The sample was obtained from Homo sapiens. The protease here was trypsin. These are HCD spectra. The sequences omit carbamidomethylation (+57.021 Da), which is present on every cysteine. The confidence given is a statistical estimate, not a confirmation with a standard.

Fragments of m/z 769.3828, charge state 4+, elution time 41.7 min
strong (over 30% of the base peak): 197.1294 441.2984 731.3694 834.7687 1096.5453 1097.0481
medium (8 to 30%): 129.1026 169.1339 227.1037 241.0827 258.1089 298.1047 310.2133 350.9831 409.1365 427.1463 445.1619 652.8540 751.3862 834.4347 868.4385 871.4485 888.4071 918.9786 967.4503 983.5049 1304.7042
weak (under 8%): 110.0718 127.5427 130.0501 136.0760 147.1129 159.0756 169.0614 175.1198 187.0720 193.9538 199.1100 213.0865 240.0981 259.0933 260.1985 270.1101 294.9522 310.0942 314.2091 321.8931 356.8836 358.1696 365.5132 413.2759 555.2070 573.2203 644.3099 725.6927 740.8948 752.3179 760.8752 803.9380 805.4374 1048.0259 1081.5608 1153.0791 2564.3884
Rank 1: EGEEQPVLPEETESSKPGPSAHDLAAQLK as its M+1 isotope (0.90)
Explained intensity: 61%
Backbone bonds with an ion: 13 of 28
Organism: Homo sapiens
Order not fixed by the main ion series: E1-G2, P6-V7, S14-K16, P17-Q27
Fragment assignments: 110.0718 = imm H, 129.1026 = y(1)-H2O, 147.1129 = y(1), 159.0756 = a(2), 169.0614 = b(2)-H2O, 187.0720 = b(2), 260.1985 = y(2), 298.1047 = b(3)-H2O, 310.2133 = int. PVL, 427.1463 = b(4)-H2O, 445.1619 = b(4), 555.2070 = b(5)-H2O, 573.2203 = b(5), 652.8540 = y(13)^2, 731.3694 = y(21)^3, 752.3179 = b(7)-NH3, 803.9380 = y(16)^2, 834.4347 = y(24)^3, 834.7687 = y(24)^3 iso1, 868.4385 = y(17)^2, 918.9786 = y(18)^2, 983.5049 = y(19)^2, 1048.0259 = y(20)^2, 1096.5453 = y(21)^2, 1097.0481 = y(21)^2 iso1, 1153.0791 = y(22)^2, 1304.7042 = y(13)